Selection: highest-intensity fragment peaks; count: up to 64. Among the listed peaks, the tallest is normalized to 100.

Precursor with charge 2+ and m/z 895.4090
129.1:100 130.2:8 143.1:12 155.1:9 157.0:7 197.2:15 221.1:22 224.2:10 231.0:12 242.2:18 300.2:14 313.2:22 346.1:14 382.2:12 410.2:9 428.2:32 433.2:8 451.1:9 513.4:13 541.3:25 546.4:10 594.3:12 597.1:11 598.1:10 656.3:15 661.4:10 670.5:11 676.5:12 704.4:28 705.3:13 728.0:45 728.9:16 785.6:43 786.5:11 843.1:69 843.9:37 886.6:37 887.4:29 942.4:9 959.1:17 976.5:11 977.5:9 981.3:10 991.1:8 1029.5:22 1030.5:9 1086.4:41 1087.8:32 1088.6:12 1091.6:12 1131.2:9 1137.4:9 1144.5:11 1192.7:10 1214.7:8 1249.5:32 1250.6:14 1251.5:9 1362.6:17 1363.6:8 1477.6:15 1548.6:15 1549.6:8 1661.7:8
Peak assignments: {"y2": 221.1, "b2-H2O": 224.2, "b2": 242.2, "b3": 313.2, "b4-H2O": 410.2, "b4": 428.2, "y4-H2O": 433.2, "y4": 451.1, "a5": 513.4, "b5": 541.3, "b10²⁺": 546.4, "b11²⁺": 597.1, "b12²⁺": 670.5, "a6": 676.5, "b6": 704.4, "b6+i": 705.3, "b13²⁺": 728.0, "b14²⁺": 785.6, "b15²⁺": 843.1, "prec-H2O²⁺": 886.6, "y8": 942.4, "b9": 976.5, "y9": 1029.5, "y9+i": 1030.5, "y10": 1086.4, "b10": 1091.6, "b11": 1192.7, "y11": 1249.5, "y11+i": 1250.6, "y12": 1362.6, "y12+i": 1363.6, "y13": 1477.6, "y14": 1548.6, "y14+i": 1549.6, "y15": 1661.7}
Candidate: KLADLYGSKDTFDDDS [secure]
Modifications: none
Chemical formula: C77H116N18O31
Precursor mass error: -1.1 ppm
Explained intensity: 59%
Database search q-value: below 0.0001
Source protein: Cadherin-11 (Cdh11, P55288)

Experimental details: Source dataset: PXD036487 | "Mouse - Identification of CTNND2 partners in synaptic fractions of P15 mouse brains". The sample was sourced from Mus musculus. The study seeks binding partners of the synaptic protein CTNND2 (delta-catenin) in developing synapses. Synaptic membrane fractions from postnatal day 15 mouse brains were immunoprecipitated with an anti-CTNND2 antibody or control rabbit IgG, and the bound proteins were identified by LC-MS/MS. The sample: strain: Swiss; material: brain synaptic membrane fraction; time: postnatal day 15. For digestion, trypsin was used. Setup: Orbitrap Fusion, HCD. The fragment scans are low resolution (about ±0.5 m/z).